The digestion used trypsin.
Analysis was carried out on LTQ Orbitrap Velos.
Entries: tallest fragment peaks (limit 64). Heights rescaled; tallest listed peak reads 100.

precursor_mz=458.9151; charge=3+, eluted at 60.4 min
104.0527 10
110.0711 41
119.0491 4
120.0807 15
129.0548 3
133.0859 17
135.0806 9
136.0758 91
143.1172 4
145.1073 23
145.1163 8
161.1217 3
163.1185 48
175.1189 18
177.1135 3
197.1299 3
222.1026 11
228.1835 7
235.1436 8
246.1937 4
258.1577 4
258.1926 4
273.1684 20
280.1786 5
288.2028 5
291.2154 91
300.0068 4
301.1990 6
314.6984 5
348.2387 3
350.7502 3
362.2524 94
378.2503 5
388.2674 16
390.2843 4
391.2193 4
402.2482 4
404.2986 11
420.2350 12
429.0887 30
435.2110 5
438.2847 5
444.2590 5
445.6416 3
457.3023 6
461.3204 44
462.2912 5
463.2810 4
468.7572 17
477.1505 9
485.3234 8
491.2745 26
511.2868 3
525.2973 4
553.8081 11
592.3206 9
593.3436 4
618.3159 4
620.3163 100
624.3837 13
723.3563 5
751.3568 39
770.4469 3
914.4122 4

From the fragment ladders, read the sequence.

Precursor m/z 458.9151 at 3+ works out to 1373.723 Da neutral mass.

y fragments, read from the C-terminus, starting with one water and one proton (19.018):
y1 291.2154: +272.1976 = K(+144.10)
y2 362.2524: +71.0370 = A
y3 461.3204: +99.0680 = V
y4 624.3837: +163.0633 = Y
Step from the final y ion to the whole peptide (MH+): 750.35 = a stretch of undetermined residues

b series, reading in from the N-terminus, initial value a proton (1.007):
b1 273.1684: +272.1611 = Q with the terminal +144.10
b2 420.2350: +147.0666 = F
b3 491.2745: +71.0395 = A
b4 620.3163: +129.0418 = E
b5 751.3568: +131.0405 = M
b6 914.4122: +163.0554 = Y
From the end of the b ladder to the whole peptide (MH+, less water): 442.31 = a stretch of undetermined residues

With a calculated mass of 1373.726 Da, [iTRAQ4plex]-QFAEMYVAK[iTRAQ4plex] is the matched peptide.

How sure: 99%
Peaks accounted for: 620.3163: b4; 362.2524: y2; 291.2154: y1; 136.0758: Y immonium; 461.3204: y3; 751.3568: b5; 491.2745: b3; 145.1073: tag ion; 273.1684: b1; 120.0807: F immonium; 624.3837: y4; 420.2350: b2; 104.0527: M immonium; 592.3206: a4; 723.3563: a5; 463.2810: a3; 914.4122: b6